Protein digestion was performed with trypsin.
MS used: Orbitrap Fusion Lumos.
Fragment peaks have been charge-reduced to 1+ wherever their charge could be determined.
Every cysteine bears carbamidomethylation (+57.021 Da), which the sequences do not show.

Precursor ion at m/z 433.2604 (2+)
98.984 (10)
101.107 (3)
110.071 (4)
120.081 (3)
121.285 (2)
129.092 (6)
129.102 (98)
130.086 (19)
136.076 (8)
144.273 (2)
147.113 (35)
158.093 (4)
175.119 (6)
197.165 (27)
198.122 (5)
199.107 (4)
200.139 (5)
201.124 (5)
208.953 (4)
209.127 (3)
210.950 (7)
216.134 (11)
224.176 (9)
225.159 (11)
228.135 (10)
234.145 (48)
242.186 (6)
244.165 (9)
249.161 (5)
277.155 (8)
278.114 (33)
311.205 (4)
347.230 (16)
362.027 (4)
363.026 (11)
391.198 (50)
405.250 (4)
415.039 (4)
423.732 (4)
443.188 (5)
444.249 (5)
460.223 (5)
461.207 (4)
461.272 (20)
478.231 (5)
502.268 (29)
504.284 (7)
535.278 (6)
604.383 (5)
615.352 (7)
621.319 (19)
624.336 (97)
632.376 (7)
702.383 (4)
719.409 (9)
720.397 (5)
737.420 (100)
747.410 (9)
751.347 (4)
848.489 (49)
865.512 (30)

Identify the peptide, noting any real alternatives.
KLYNLSK, almost certain

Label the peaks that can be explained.
101.107 (a1) | 129.102 (y1-H2O) | 130.086 (y1-NH3) | 136.076 (Imm-Y) | 147.113 (y1) | 200.139 (internal NL-CO) | 201.124 (internal LS) | 216.134 (y2-H2O) | 224.176 (b2-H2O) | 225.159 (b2-NH3) | 228.135 (internal NL) | 234.145 (y2) | 242.186 (b2) | 249.161 (internal LY-CO) | 277.155 (internal LY) | 278.114 (internal YN) | 347.230 (y3) | 391.198 (internal LYN) | 405.250 (b3) | 444.249 (y4-NH3) | 461.272 (y4) | 478.231 (internal YNLS) | 502.268 (b4-NH3) | 504.284 (internal LYNL) | 604.383 (a5) | 615.352 (b5-NH3) | 624.336 (y5) | 632.376 (b5) | 702.383 (b6-NH3) | 719.409 (b6) | 720.397 (y6-NH3) | 737.420 (y6) | 865.512 (p)